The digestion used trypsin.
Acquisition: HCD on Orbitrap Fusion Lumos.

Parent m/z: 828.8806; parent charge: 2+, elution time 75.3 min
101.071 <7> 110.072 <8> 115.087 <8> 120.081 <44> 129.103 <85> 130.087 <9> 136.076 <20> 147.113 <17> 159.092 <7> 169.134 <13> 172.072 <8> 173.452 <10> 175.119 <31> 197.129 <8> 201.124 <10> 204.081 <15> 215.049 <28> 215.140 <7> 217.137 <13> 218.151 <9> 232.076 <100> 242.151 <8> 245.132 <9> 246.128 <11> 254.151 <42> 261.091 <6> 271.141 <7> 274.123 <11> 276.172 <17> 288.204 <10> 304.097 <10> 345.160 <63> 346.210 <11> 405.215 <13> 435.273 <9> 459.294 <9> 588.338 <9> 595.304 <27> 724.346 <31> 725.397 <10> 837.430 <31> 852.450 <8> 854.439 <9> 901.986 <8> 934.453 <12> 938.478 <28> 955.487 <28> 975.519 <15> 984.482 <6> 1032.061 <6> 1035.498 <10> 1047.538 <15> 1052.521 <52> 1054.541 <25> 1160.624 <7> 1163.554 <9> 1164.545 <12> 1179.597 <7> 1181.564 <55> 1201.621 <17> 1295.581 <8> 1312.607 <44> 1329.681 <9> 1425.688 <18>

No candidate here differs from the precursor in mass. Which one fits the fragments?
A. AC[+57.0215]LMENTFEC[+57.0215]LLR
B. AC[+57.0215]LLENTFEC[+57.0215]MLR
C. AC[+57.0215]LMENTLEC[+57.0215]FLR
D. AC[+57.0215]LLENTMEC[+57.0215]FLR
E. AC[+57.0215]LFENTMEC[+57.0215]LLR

Candidate C.

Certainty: 99%
Labelled peaks: 175.119 [y1]; 288.204 [y2]; 435.273 [y3]; 595.304 [y4]; 724.346 [y5]; 837.430 [y6]; 938.478 [y7]; 1052.521 [y8]; 1181.564 [y9]; 1312.607 [y10]; 1425.688 [y11]; 232.076 [b2]; 345.160 [b3]; 1035.498 [y8-NH3]; 1163.554 [y9-H2O]; 1164.545 [y9-NH3]; 1295.581 [y10-NH3]; 204.081 [a2]; 197.129 [TL-H2O internal]; 215.140 [TL internal]; 217.137 [LM-CO internal]; 245.132 [LM internal]; 246.128 [C[+57.0215]L-CO internal]; 261.091 [ME internal]; 274.123 [C[+57.0215]L internal]; 120.081 [immonium F]